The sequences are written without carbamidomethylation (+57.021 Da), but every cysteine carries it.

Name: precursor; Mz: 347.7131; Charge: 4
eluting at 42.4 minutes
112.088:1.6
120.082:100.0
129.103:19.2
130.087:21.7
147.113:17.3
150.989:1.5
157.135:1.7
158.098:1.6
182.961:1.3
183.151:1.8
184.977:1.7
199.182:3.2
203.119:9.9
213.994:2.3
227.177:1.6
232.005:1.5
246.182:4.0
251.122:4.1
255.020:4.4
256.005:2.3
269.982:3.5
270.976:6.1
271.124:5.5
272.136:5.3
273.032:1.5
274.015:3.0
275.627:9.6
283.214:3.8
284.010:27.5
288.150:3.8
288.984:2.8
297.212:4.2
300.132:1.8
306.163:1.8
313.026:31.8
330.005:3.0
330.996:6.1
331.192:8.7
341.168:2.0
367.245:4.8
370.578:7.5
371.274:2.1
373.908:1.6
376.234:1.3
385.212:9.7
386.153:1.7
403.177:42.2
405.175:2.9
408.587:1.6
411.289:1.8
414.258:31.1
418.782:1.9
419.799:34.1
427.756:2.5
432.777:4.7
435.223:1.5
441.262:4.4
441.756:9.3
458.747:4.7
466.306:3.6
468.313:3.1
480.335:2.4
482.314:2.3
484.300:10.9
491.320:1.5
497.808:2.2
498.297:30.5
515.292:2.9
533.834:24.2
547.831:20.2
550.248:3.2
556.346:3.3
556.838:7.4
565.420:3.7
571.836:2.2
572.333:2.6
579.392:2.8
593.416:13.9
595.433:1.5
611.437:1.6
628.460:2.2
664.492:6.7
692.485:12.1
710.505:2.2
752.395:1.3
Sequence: FMRDPIRILVK
ID confidence: 99%
Close rivals: n/a
Modifications: none
Calculated mass: 1386.8170 Da
Precursor mass error: +4.6 ppm
Annotated peaks: 112.088: immonium R-NH3, 120.082: immonium F, 129.103: y1-H2O, 130.087: y1-NH3, 147.113: y1, 246.182: y2, 251.122: a2, 275.627: b4 2+, 306.163: b7 3+, 367.245: int PIR, 370.578: y9 3+, 371.274: y6 2+, 403.177: int MRD, 411.289: y7-NH3 2+, 414.258: y10 3+, 419.799: y7 2+, 435.223: b3, 458.747: b7 2+, 468.313: y8-H2O 2+, 480.335: int PIRI, 515.292: b8 2+, 550.248: b4, 571.836: b9 2+, 572.333: b9 2+ M+1, 593.416: int PIRIL, 628.460: y5, 692.485: int PIRILV

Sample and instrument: The biological source of the sample is Homo sapiens. The proteins had been digested by trypsin. Fragment ions were generated by HCD.